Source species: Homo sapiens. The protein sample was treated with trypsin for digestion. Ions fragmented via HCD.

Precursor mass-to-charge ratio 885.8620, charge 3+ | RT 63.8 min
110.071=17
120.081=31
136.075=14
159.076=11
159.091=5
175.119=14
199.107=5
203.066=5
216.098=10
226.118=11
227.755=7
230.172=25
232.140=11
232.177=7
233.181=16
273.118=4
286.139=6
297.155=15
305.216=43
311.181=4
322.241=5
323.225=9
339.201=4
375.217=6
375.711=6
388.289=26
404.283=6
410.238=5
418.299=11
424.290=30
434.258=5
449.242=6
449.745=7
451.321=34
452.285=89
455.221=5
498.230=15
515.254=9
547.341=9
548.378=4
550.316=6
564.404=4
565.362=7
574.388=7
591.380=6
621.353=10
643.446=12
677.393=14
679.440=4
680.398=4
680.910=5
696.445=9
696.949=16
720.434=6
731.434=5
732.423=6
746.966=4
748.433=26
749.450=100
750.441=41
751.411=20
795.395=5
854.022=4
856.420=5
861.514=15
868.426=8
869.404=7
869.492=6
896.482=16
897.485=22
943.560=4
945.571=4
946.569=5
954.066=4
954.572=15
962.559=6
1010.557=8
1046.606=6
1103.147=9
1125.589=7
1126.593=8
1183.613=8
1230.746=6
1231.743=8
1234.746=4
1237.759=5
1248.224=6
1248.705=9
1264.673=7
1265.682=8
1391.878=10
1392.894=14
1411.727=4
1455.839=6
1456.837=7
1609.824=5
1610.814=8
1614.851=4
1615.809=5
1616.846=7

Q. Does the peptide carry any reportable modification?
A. Yes, it is modified: a TMTpro tag on the N-terminus, a TMTpro tag on K12 and a TMTpro tag on K16.

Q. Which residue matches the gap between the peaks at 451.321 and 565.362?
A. That is a gap of 114.041, so it matches asparagine (N) (residue mass 114.043).

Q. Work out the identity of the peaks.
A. 749.450 (y4), 452.285 (b1), 305.216 (intact tag), 451.321 (y1), 120.081 (imm. F), 424.290 (a1), 748.433 (b4), 954.572 (y12++), 297.155 (internal-PQA), 861.514 (b5), 677.393 (b3), 643.446 (internal-PLK(tmtpro)), 1391.878 (y7), 1103.147 (b15++), 696.445 (y7++), 1265.682 (b9 isotope), 565.362 (y2), 1264.673 (b9), 1456.837 (b11-H2O), 962.559 (b6), 732.423 (y4-NH3), 591.380 (y5++), 720.434 (a4), 731.434 (y4-H2O), 410.238 (internal-PQAL), 746.966 (y8++), 954.066 (b12++)

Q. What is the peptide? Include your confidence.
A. {"(tmtpro)-FPQALTSNTPLK(tmtpro)PSNK(tmtpro)": 0.99}

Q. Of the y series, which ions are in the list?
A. y1, y2, y4, y5, y7, y8 and y12.